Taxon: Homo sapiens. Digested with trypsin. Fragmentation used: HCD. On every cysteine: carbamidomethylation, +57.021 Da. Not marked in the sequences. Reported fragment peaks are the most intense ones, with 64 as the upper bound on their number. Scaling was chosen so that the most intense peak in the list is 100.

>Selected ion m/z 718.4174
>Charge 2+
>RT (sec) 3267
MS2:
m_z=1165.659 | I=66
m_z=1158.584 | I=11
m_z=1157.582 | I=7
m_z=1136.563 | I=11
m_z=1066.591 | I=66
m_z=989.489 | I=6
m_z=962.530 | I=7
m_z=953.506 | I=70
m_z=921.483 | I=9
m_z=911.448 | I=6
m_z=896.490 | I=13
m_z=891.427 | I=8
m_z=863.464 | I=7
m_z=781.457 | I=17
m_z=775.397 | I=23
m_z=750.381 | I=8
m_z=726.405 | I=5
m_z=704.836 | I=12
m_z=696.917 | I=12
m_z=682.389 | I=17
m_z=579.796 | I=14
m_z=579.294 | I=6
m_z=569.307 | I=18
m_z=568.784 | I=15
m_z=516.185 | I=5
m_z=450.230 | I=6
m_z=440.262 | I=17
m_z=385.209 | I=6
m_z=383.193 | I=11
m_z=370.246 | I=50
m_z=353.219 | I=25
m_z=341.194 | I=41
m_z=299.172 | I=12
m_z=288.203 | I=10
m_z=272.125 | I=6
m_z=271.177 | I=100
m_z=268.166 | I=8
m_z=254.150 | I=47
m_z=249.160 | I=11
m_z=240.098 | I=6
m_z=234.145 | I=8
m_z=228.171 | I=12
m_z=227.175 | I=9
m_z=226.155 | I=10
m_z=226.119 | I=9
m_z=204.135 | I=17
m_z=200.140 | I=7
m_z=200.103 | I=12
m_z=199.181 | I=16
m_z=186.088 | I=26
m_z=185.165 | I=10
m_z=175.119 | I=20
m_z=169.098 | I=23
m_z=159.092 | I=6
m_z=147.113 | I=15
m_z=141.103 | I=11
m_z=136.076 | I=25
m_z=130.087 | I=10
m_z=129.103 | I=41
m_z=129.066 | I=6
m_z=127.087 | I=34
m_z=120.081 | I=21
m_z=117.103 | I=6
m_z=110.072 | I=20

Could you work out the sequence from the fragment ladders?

Precursor at m/z 718.4174 and 2+, hence neutral mass 1434.820 Da.

We read the y series from the C-terminus, starting from water plus a proton (19.018):
y1 147.113: +128.095 = K
y2 204.135: +57.022 = G
y3 341.194: +137.059 = H
y4 440.262: +99.068 = V
y5 569.307: +129.045 = E
y6 682.389: +113.082 = L/I
y7 781.457: +99.068 = V
y8 896.490: +115.033 = D
y9 953.506: +57.016 = G
y10 1066.591: +113.085 = L/I
y11 1165.659: +99.068 = V
From the last y ion to the whole peptide (MH+): 270.17 = residues left unassigned

b series, N-terminal end first, starting from the mass of a proton (1.007):
b ion 271.177: +270.170 = residues left unassigned
b ion 370.246: +99.069 = V

Combined: <270.170>VLGDVLEVHGK. These steps give only the mass of each gap. L = Leu or Ile.

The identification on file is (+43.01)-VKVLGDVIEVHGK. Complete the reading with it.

(+43.01)-VK accounts for the 270.170 gap (calc. 270.169).
Peptide mass: 1434.819 Da (calculated).

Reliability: 99%
Peak labels: Imm-H = 110.072 | y1-H2O = 129.103 | y1-NH3 = 130.087 | y1 = 147.113 | y2 = 204.135 | KV internal = 228.171 | b2-NH3 = 254.150 | b2 = 271.177 | GDV internal = 272.125 | y3 = 341.194 | b3-NH3 = 353.219 | b3 = 370.246 | VLGD internal = 385.209 | y4 = 440.262 | y5 = 569.307 | y6 = 682.389 | y7 = 781.457 | y8 = 896.490 | y9 = 953.506 | y10 = 1066.591 | y11 = 1165.659